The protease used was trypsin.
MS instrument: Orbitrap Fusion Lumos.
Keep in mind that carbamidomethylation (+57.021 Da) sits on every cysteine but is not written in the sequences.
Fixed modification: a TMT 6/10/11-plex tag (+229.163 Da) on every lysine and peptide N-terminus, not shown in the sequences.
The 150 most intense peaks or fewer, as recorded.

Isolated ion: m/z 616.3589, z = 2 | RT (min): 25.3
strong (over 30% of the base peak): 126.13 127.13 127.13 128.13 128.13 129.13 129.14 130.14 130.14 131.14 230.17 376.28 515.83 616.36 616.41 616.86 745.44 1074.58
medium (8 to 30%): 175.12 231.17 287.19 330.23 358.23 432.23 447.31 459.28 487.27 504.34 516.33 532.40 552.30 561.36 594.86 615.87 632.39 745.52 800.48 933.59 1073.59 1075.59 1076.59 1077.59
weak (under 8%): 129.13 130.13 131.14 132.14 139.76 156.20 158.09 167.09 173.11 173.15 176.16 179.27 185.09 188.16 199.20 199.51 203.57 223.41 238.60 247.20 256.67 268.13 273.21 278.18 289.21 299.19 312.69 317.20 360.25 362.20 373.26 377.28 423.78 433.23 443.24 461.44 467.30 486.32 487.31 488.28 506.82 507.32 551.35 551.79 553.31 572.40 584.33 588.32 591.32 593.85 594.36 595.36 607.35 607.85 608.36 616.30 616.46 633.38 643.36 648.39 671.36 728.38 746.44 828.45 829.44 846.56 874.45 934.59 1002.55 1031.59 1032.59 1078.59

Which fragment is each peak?
y1 376.28
y2 447.31
y3 504.34
y4 561.36
y5 648.39
y6 745.44
b1 287.19
b2 358.23
b3 487.27
b4 584.33
b5 671.36
b6 728.38
y3-NH3 487.31
a2 330.23
a3 459.28
a5 643.36
p-H2O^2 607.35
p-NH3^2 607.85
p^2 616.36
whole tag 230.17
reporter 126.13
reporter 127.13
reporter 127.13
reporter 128.13
reporter 128.13
reporter 129.13
reporter 129.13
reporter 129.14
reporter 130.13
reporter 130.14
reporter 130.14
reporter 131.14
reporter 131.14
reporter isotope 132.14
whole tag isotope 231.17
y1 isotope 377.28
b3 isotope 488.28
p^2 isotope 616.86
y6 isotope 746.44

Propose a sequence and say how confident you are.
GAEPSGGAK 0.99

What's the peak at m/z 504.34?
Ion y3 is the peak at m/z 504.34: the last 3 residues (GAK), charge 1+.

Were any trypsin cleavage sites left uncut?
The peptide contains none.